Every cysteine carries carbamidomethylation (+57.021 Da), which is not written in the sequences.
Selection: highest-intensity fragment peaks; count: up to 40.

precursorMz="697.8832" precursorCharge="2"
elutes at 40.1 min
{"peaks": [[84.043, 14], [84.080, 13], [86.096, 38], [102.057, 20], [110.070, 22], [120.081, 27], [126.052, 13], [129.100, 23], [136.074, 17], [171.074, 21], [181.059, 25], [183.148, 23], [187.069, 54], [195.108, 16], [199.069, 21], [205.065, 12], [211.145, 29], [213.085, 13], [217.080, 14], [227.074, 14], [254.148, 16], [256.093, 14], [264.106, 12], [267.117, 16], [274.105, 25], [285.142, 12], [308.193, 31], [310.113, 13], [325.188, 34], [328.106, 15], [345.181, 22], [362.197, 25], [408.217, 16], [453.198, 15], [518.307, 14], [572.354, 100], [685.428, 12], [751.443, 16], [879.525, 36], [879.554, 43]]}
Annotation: y3 at 362.197 | y6 at 685.428 | y8 at 879.525 | b2 at 217.080 | y3-NH3 at 345.181 | b2-H2O at 199.069 | imm(E-H2O) at 84.043 | imm(K-NH3) at 84.080 | imm(L/I) at 86.096
Interpretation: ESEGIPPLPLNTK
Confidence: highly likely
Lower-ranked matches: none in contention
Molecular formula: C62H103N15O21; Mass error: +4.7 ppm; Explained intensity: 21%; Backbone bonds with an ion: 4 of 12; Protein's organism: Helicobacter pylori

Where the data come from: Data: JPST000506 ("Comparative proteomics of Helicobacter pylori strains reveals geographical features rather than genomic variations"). The sample: organism: Helicobacter pylori. Digest: trypsin.